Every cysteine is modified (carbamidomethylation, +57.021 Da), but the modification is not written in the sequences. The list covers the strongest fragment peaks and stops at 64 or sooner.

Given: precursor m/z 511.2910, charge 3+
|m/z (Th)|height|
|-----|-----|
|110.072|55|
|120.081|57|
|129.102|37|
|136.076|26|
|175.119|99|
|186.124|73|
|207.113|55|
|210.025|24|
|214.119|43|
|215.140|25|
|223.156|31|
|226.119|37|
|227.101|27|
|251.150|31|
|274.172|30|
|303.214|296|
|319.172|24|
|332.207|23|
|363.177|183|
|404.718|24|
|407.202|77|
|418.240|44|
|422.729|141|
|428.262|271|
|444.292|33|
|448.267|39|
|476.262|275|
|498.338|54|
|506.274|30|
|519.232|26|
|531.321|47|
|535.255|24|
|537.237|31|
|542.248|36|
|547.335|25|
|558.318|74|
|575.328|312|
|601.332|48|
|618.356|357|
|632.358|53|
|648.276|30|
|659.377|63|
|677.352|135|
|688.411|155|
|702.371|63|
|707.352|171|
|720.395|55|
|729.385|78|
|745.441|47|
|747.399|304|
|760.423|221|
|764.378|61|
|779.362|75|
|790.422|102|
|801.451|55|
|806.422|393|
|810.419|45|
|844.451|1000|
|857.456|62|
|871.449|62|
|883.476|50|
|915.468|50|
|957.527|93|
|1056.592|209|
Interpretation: PQHIVLPESLDKR
Est. probability: 0.99
Modified residues: none
Molecular formula: C68H114N20O20
Theoretical neutral mass: 1530.8518 Da
Mass error: -0.4 ppm
Backbone bonds with an ion: 11 of 12
Source protein: Phosphate acetyltransferase (PPAR00522_LOCUS16379, A0A7S0VCB8)
Residues: 267-279
Residues whose order the peaks leave open: P1-Q2
Assignments: 110.072 -> imm(H), 175.119 -> y1, 223.156 -> int. HI-CO, 226.119 -> b2, 227.101 -> int. PE, 251.150 -> int. HI, 303.214 -> y2, 363.177 -> b3, 418.240 -> y3, 422.729 -> y7^2, 448.267 -> a4, 476.262 -> b4, 531.321 -> y4, 542.248 -> int. PESLD, 547.335 -> a5, 575.328 -> b5, 601.332 -> y5-NH3, 618.356 -> y5, 688.411 -> b6, 729.385 -> y6-H2O, 747.399 -> y6, 844.451 -> y7, 957.527 -> y8

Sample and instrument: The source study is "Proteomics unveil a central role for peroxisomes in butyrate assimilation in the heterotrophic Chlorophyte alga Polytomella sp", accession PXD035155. The specimen is from Polytomella sp. SAG 198.80. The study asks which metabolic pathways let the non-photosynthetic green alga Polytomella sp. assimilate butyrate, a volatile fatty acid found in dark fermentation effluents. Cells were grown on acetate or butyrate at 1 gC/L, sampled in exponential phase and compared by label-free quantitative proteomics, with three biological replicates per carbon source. The protein sample was treated with trypsin for digestion. Instrument: Q Exactive HF.